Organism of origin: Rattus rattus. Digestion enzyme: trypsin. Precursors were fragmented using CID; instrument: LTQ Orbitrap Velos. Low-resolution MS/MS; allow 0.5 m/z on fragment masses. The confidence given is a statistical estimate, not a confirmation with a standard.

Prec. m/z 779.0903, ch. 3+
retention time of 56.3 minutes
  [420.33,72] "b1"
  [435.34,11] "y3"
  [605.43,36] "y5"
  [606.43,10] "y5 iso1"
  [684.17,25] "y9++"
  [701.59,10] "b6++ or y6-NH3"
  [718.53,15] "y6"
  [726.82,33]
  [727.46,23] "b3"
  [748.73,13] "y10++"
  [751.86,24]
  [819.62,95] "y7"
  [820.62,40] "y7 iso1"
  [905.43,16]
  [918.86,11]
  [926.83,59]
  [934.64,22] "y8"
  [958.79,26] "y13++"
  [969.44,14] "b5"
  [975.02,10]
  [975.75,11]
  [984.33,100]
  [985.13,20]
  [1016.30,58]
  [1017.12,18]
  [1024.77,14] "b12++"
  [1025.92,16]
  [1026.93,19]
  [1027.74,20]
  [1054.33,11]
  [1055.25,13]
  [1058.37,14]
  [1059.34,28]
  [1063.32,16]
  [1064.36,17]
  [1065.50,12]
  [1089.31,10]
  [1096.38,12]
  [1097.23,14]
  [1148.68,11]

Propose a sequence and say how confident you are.
1. (itraq8)-DM(ox)C(cam)LEK(itraq8)DTLGLFLR (0.99)

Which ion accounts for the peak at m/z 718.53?
At m/z 718.53 the ion is y6, which denotes the last 6 residues (LGLFLR), charge 1+.